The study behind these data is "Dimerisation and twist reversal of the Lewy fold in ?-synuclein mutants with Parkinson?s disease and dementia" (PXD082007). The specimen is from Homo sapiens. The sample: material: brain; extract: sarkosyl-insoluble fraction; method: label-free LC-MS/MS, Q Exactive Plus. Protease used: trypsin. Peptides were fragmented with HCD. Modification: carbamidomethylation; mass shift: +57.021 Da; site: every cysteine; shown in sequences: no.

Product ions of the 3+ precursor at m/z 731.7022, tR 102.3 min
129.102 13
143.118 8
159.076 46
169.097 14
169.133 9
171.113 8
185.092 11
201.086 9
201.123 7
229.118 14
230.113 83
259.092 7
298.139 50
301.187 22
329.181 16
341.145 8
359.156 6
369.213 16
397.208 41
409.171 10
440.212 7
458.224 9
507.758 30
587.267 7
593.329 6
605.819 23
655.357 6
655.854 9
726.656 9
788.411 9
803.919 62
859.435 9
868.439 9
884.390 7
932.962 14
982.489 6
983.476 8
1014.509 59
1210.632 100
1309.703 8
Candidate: TGAVEEPAEVPVPEQGWRNK 90%
Modifications: none
Monoisotopic mass: 2192.0862 Da
Error: -0.6 ppm
Cleavages seen: 9 of 19
From protein: Malonate--CoA ligase ACSF3, mitochondrial (ACSF3, Q4G176)
Protein positions: 176-195
Organism: Homo sapiens
Observed mass: 2192.085 Da
Peptide ends: one end was not made by the enzyme
Residues whose order the peaks leave open: T1-G2, P7-E9, P11-V12, P13-E14, Q15-K20
Ion assignments: 788.411 y6+, 1014.509 y8+ +PE, 507.758 y8++, 1210.632 y10+ +PV, 605.819 y10++, 1309.703 y11+ +V, 655.357 y11++, 803.919 y14++ +PAE, 868.439 y15++ +E, 932.962 y16++ +E, 982.489 y17++ +V, 159.076 b2+ +TG, 230.113 b3+ +A, 329.181 b4+ +V, 458.224 b5+ +E, 587.267 b6+ +E, 884.390 b9+ +PAE, 983.476 b10+ +V, 129.102 y1-H2O+, 859.435 y15-H2O++, 440.212 b5-H2O+, 301.187 a4+, 143.118 AV-CO internal, 169.097 PA internal, 171.113 AV internal, 201.086 AE internal, 201.123 VE-CO internal, 229.118 VE internal, 259.092 EE internal, 298.139 EPA internal, 397.208 PAEV internal, 593.329 PAEVPV internal, 655.854 y11++ isotope